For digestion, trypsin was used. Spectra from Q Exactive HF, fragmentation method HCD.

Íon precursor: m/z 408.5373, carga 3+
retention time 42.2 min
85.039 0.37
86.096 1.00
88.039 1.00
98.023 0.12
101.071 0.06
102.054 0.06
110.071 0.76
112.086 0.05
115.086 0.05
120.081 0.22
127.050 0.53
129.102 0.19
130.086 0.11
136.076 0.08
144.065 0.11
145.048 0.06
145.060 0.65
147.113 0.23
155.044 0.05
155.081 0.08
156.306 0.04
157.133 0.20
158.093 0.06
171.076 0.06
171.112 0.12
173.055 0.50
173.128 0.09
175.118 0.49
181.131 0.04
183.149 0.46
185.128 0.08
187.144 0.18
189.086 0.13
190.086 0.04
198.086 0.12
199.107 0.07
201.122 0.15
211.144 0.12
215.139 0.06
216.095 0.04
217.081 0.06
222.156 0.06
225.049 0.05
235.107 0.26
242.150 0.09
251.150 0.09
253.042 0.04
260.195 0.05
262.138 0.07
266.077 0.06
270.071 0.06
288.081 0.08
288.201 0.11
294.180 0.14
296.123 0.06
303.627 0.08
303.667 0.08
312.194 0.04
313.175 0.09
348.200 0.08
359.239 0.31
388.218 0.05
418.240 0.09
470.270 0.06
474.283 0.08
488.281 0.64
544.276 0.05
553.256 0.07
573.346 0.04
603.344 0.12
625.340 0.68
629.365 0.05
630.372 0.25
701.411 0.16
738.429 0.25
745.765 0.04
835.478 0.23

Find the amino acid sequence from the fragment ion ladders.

For precursor m/z 408.5373 and charge 3+: neutral mass 1222.590 Da.

y ladder, starting at 19.018 for water plus a proton, read from the C-terminus:
y1 175.118: +156.100 = R
y2 288.201: +113.083 = L/I
y3 359.239: +71.038 = A
y4 488.281: +129.042 = E
y5 625.340: +137.059 = H
y6 738.429: +113.089 = L/I
y7 835.478: +97.049 = P
Delta (MH+ - last y): 388.12 = a gap of unknown composition

The b ions, taken from the N-terminus, build up from a proton (1.007):
b2 173.055: +172.048 = tentatively D + G, order unknown
b3 288.081: +115.026 = D

Between the cleavages of b 288.081 and y 835.478, by the precursor mass: 101.05 = T

So far the sequence reads <172.048>DTPLHEALR, with masses in place of the unread parts. Each L may be isoleucine.

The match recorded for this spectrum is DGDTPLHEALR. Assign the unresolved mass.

172.048 Da is DG, whose residues add up to 172.048.
Its calculated mass is 1222.594 Da, and the precursor gives 1222.590.

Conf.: almost certain, 99%
Peak assignments: 86.096 immonium L/I, 88.039 a1+, 102.054 immonium E, 110.071 immonium H, 112.086 immonium R-NH3, 145.060 a2+, 155.044 b2-H2O+, 157.133 int(AL-CO), 158.093 y1-NH3+, 171.112 int(TP-CO), 173.055 b2+, 175.118 y1+, 183.149 int(PL-CO), 185.128 int(AL), 189.086 int(DT-CO), 199.107 int(TP), 211.144 int(PL), 217.081 int(DT), 251.150 int(LH), 270.071 b3-H2O+, 288.081 b3+, 288.201 y2+, 313.175 y5++, 348.200 int(PLH), 359.239 y3+, 418.240 y7++, 470.270 y4-H2O+, 488.281 y4+, 625.340 y5+, 738.429 y6+, 835.478 y7+